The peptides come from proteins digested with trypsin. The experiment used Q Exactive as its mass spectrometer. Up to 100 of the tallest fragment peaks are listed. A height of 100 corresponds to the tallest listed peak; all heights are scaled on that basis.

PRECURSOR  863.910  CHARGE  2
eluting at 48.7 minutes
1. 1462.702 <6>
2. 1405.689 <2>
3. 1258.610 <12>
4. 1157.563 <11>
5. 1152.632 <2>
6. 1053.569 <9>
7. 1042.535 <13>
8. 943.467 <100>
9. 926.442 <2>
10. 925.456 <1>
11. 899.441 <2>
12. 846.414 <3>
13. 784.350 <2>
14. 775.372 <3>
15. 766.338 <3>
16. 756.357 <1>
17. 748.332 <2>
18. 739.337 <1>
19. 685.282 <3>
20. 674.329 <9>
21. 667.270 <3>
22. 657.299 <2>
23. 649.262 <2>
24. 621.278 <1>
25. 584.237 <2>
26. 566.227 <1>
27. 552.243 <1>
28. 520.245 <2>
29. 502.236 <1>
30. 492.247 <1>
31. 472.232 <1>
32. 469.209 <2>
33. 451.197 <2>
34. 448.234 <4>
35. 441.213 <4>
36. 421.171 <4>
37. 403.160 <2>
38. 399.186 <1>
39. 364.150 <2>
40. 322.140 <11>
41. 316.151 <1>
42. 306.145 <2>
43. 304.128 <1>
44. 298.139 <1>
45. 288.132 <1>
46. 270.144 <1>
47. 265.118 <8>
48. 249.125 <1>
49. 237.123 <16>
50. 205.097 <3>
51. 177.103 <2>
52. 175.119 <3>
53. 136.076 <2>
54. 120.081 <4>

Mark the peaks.
175.119 → y1
448.234 → y4
674.329 → y6
775.372 → y7
846.414 → y8
943.467 → y9
1042.535 → y10
1157.563 → y11
1258.610 → y12
1405.689 → y13
1462.702 → y14
265.118 → b2
322.140 → b3
469.209 → b4
685.282 → b6
784.350 → b7
657.299 → y6-NH3
925.456 → y9-H2O
926.442 → y9-NH3
304.128 → b3-H2O
451.197 → b4-H2O
552.243 → b5-H2O
667.270 → b6-H2O
766.338 → b7-H2O
237.123 → a2
441.213 → a4
756.357 → a7
177.103 → internal-GF-CO
205.097 → internal-GF
249.125 → internal-FT
270.144 → internal-PAT
288.132 → internal-GFT-H2O
298.139 → internal-PEA
306.145 → internal-GFT
316.151 → internal-TDV
364.150 → internal-FTD
399.186 → internal-ATPE
421.171 → internal-GFTD
120.081 → imm(F)
136.076 → imm(Y)

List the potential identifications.
#1 TYGFTDVPATPEAMAR | 99%